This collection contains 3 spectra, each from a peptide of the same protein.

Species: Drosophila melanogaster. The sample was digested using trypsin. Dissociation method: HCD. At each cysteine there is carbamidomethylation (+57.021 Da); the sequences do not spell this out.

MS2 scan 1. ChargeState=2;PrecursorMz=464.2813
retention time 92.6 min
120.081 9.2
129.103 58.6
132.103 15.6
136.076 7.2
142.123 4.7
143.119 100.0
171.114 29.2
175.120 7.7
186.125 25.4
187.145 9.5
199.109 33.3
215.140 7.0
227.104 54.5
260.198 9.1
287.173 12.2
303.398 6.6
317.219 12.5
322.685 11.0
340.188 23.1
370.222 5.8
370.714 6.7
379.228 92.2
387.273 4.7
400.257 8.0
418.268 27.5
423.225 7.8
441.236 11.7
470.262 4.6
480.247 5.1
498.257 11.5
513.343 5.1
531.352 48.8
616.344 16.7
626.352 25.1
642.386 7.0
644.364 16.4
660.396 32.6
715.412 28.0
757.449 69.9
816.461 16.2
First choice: AVPELTGKL - 99%
Peak identities: 132.103 = y(1), 260.198 = y(2), 317.219 = y(3), 418.268 = y(4), 531.352 = y(5), 660.396 = y(6), 757.449 = y(7), 379.228 = y(7)++, 171.114 = b(2), 400.257 = y(4)-H2O, 513.343 = y(5)-H2O, 642.386 = y(6)-H2O, 370.222 = y(7)-H2O++, 370.714 = y(7)-NH3++, 143.119 = a(2), 186.125 = int GK, 199.109 = int PE-CO, 227.104 = int PE, 287.173 = int TGK, 340.188 = int PEL, 441.236 = int PELT, 498.257 = int PELTG, 626.352 = int PELTGK
Another precursor seems to contribute: LTVNDLVR, 2+, precursor 465.28. Ions: 175.120 = y(1), 215.140 = b(2), 387.273 = y(3), 616.344 = y(5), 715.412 = y(6), 816.461 = y(7)

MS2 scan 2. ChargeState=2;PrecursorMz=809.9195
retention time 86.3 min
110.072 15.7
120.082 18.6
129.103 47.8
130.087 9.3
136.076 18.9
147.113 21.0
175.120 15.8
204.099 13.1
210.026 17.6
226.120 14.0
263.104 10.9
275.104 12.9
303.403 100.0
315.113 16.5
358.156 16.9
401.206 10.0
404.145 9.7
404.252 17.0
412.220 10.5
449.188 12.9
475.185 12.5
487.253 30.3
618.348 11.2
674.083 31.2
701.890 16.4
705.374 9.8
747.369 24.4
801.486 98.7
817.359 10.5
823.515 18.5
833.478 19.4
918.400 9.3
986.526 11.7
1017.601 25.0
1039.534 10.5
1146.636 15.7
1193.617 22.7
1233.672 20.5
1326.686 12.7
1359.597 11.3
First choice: CGPASEALSKVDGVTK - 90%
Peak identities: 147.113 = y(1), 404.252 = y(4), 618.348 = y(6), 833.478 = y(8), 1017.601 = y(10), 1146.636 = y(11), 1233.672 = y(12), 315.113 = b(3), 129.103 = y(1)-H2O, 130.087 = y(1)-NH3

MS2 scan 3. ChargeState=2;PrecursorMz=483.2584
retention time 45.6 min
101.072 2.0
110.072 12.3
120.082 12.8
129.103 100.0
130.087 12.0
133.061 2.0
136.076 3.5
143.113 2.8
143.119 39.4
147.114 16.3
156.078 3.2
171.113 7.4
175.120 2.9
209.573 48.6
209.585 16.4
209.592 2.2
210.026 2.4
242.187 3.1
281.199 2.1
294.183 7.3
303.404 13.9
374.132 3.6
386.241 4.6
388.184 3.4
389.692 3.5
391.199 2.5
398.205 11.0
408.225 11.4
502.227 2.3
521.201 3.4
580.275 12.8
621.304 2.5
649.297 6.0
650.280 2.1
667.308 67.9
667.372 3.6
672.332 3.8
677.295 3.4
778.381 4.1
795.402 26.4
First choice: GLKSGDNFK - 99%
Peak identities: 147.114 = y(1), 294.183 = y(2), 408.225 = y(3), 580.275 = y(5), 667.308 = y(6), 795.402 = y(7), 398.205 = y(7)++, 171.113 = b(2), 386.241 = b(4), 672.332 = b(7), 129.103 = y(1)-H2O, 130.087 = y(1)-NH3, 391.199 = y(3)-NH3, 649.297 = y(6)-H2O, 650.280 = y(6)-NH3, 778.381 = y(7)-NH3, 389.692 = y(7)-NH3++, 281.199 = b(3)-H2O, 143.119 = a(2), 242.187 = int LK, 374.132 = int SGDN, 388.184 = int KSGD, 120.082 = imm(F)

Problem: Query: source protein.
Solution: LD07532p (wal, Q7KLW5).

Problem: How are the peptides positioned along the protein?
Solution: CGPASEALSKVDGVTK (69-84), GLKSGDNFK (234-242), AVPELTGKL (332-340).

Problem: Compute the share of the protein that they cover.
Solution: Residues covered: 34; residues in the protein: 340; coverage: 10%.